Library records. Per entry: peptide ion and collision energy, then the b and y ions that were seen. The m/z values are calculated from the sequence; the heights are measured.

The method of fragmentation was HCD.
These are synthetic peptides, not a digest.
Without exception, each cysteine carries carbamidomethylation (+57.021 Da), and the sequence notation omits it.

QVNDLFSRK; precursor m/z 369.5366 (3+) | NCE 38
147.113 14 y1
195.627 2 y3++
228.134 2 b2
269.161 10 y4++
303.214 6 y2
325.703 2 y5++
342.177 2 b3
390.246 71 y3
457.204 2 b4
537.314 100 y4
650.398 22 y5
765.425 8 y6
879.468 4 y7

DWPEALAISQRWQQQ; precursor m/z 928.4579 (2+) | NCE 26
147.076 21 y1
275.135 16 y2
302.114 16 b2
399.166 4 b3
403.194 5 y3
528.209 7 b4
589.273 7 y4
599.246 18 b5
712.330 21 b6
745.374 16 y5
777.905 100 y13++
783.367 26 b7
791.394 5 b13++
855.423 14 b14++
870.944 11 y14++
873.433 14 y6
896.451 16 b8
960.465 77 y7
983.483 7 b9
1073.549 39 y8
1144.586 51 y9
1257.670 16 y10
1267.643 5 b11
1328.707 12 y11
1453.722 4 b12
1554.802 5 y13

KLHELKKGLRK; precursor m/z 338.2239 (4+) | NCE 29
147.113 4 y1
190.126 3 b3++
208.653 2 y3++
237.163 10 y4++
242.186 7 b2
281.536 23 y7+++
293.192 5 b7+++
301.211 19 y5++
303.214 6 y2
365.258 22 y6++
370.237 96 y9+++
375.237 6 b6++
379.245 4 b3
401.928 9 b10+++
407.931 82 y10+++
416.298 8 y3
421.800 20 y7++
439.285 2 b7++
473.319 100 y4
486.322 37 y8++
508.288 7 b4
554.851 42 y9++
601.414 51 y5
611.393 3 y10++
621.372 3 b5
729.509 8 y6
842.593 4 y7

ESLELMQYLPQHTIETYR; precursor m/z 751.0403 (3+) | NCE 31
175.119 14 y1
217.082 10 b2
330.166 11 b3
439.230 5 y3
459.209 9 b4
460.235 10 y7++
524.265 2 y8++
568.273 6 y4
572.791 60 y9++
629.333 23 y10++
681.357 9 y5
710.865 12 y11++
774.894 8 y12++
782.404 18 y6
840.414 29 y13++
896.956 15 y14++
919.463 26 y7
961.477 12 y15++
1047.522 6 y8
1144.575 100 y9
1257.659 13 y10
1420.722 9 y11
1548.781 4 y12

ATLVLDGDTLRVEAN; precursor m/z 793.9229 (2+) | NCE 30
133.061 18 y1
173.092 13 b2
204.098 16 y2
286.176 42 b3
333.140 3 y3
385.245 55 b4
432.209 3 y4
498.329 7 b5
578.322 3 b11++
588.310 16 y5
601.804 3 y11++
613.356 3 b6
701.394 10 y6
785.404 15 b8
802.442 25 y7
886.452 7 b9
917.469 10 y8
974.490 57 y9
1089.517 87 y10
1155.637 9 b11
1202.601 100 y11
1254.705 4 b12
1301.670 22 y12
1383.748 9 b13
1414.754 3 y13
1454.785 1 b14

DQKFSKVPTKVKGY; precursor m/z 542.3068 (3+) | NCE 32
182.081 11 y1
239.103 9 y2
244.093 24 b2
348.208 1 y6++
367.198 19 y3
367.695 5 b6++
372.188 5 b3
396.734 100 y7++
417.229 18 b7++
446.269 7 y8++
466.266 10 y4
510.316 2 y9++
519.256 12 b4
553.832 7 y10++
580.327 1 b10++
594.361 11 y5
606.288 7 b5
627.366 19 y11++
629.861 2 b11++
691.414 21 y12++
693.909 2 b12++
695.409 14 y6
722.420 2 b13++
734.383 12 b6
792.461 61 y7
833.452 13 b7
891.530 4 y8
1106.657 1 y10

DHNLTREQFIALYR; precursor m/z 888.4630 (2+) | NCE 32
175.119 14 y1
253.093 15 b2
338.182 3 y2
367.136 7 b3
451.266 2 y3
497.739 3 b8++
522.303 3 y4
571.273 6 b9++
627.815 4 b10++
648.857 2 y10++
663.333 10 b11++
782.456 2 y6
801.407 2 b13++
830.950 100 y13++
910.515 4 y7
1039.557 3 y8
1141.538 2 b9
1254.623 2 b10
1325.660 2 b11
1438.744 2 b12
1601.807 2 b13

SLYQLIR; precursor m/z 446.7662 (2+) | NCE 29
175.119 9 y1
201.123 18 b2
288.203 7 y2
346.708 5 y5++
364.187 2 b3
401.287 24 y3
529.346 36 y4
692.409 100 y5
805.493 1 y6

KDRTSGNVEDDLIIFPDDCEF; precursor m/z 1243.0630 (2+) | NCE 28
455.159 4 y3
570.186 2 y4
609.273 2 b11++
665.815 5 b12++
722.357 10 b13++
759.374 2 b7
778.899 9 b14++
782.266 100 y6
852.434 7 b15++
858.443 4 b8
929.335 75 y7
958.473 4 b17++
987.485 4 b9
1015.987 5 b18++
1042.419 8 y8
1096.002 2 b19++
1102.512 8 b10
1155.503 2 y9
1160.524 7 b20++
1217.539 8 b11
1330.623 4 b12
1443.707 9 b13
1556.792 7 b14
1703.860 1 b15

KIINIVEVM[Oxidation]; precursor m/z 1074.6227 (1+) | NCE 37
166.053 89 y1
242.186 34 b2
265.122 65 y2
355.270 100 b3
469.313 54 b4
582.397 75 b5
681.466 54 b6
810.508 30 b7

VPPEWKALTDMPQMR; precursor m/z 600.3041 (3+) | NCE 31
175.119 24 y1
197.128 35 b2
266.139 10 y4++
434.218 3 y3
531.271 53 y4
595.805 5 y10++
662.311 31 y5
688.844 16 y11++
753.366 6 y12++
777.338 19 y6
801.892 100 y13++
808.435 3 b7
850.418 16 y14++
878.386 27 y7
991.470 16 y8
1062.507 26 y9
1190.602 6 y10
1376.681 2 y11

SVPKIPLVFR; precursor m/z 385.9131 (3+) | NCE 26
175.119 3 y1
187.108 24 b2
311.700 1 b6++
316.200 6 y5++
322.187 11 y2
372.742 2 y6++
421.256 21 y3
436.789 4 y7++
485.316 60 y8++
525.340 4 b5
534.340 5 y4
622.392 1 b6
631.393 100 y5
744.477 31 y6
872.572 4 y7

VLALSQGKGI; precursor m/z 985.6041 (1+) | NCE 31
213.160 39 b2
284.197 100 b3
317.218 35 y3
374.240 57 y4
397.281 29 b4
502.298 31 y5
589.330 84 y6
612.372 26 b6
669.393 23 b7
702.414 34 y7
773.452 39 y8
797.488 27 b8
854.509 48 b9
886.536 7 y9

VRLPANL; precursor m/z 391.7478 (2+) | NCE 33
132.102 34 y1
233.660 11 b4++
246.145 9 y2
256.177 26 b2
269.179 4 b5++
326.200 1 b6++
369.261 98 b3
414.235 2 y4
466.314 1 b4
527.319 1 y5
537.351 100 b5
651.394 98 b6
683.420 1 y6